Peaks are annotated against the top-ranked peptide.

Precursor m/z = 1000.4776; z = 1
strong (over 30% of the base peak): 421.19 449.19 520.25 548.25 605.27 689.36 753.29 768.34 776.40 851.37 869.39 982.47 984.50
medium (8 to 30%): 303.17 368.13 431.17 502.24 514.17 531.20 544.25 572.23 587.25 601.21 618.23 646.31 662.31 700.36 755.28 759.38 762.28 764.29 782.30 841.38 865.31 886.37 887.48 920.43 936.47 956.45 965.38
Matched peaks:
421.19 a4
431.17 b4-H2O
449.19 b4
520.25 a5
548.25 b5
587.25 b6-H2O
605.27 b6
689.36 y6
768.34 b7
776.40 y7
841.38 a8
851.37 b8-H2O
869.39 b8
982.47 precursor-H2O
Interpretation: SHSHVGYTL (prob. 99%)
Molecular formula: C44H65N13O14
Calculated mass: 999.4774 Da
Intensity explained: 58%
Backbone bonds with an ion: 7 of 8
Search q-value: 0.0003
Source protein: Hematopoietic SH2 domain-containing protein (HSH2D, Q96JZ2)
Protein positions: 61-69
Observed mass: 999.470 Da
Residues the ladder does not order: S1-H2

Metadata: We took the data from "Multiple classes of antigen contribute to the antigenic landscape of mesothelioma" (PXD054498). Organism(s): Homo sapiens. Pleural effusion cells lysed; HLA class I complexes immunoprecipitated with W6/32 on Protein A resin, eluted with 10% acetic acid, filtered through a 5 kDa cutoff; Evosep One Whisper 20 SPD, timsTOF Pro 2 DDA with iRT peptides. Recorded for this sample: material: pleural effusion cells; clinical group: epithelioid malignant pleural mesothelioma; extract: HLA class I peptides (W6/32 immunoprecipitation). There was no protease digestion in this experiment. Measured on Bruker Daltonics timsTOF series.